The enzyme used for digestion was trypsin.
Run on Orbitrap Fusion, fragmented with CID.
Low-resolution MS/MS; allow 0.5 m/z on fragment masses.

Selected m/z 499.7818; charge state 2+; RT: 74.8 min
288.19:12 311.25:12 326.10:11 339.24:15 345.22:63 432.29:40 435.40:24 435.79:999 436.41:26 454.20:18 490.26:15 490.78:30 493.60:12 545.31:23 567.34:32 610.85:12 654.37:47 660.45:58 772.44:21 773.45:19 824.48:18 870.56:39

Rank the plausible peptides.
GAPIDLSGLR
Estimated probability: 0.99

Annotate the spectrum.
  288.19 y2 +LR
  345.22 y3 +G
  432.29 y4 +S
  545.31 y5 +L
  660.45 y6 +D
  870.56 y8 +PI
  435.79 y8++
  339.24 b4
  567.34 b6 +DL
  654.37 b7 +S
  824.48 b9 +GL
  490.78 p-H2O++